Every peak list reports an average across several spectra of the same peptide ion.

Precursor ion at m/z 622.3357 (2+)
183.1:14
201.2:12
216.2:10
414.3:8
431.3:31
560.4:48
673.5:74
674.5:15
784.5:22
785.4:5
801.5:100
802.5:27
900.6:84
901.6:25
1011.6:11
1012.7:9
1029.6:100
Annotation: 431.3 = y3 +QQR, 560.4 = y4 +E, 673.5 = y5 +L, 801.5 = y6 +Q, 900.6 = y7 +V, 1029.6 = y8 +E, 414.3 = y3-NH3, 784.5 = y6-NH3, 1011.6 = y8-H2O, 674.5 = y5 iso1, 785.4 = y6-NH3 iso1, 802.5 = y6 iso1, 901.6 = y7 iso1
Assignment: TLEVQLEQQR (prob. 0.99)
Molecular formula: C52H90N16O19; Monoisotopic mass: 1242.6568 Da; Stretches of unproven order: T1-L2, Q8-R10

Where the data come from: This sample is of Zea mays origin. Method used for fragmentation: HCD. Fragment tolerance: 0.5 m/z.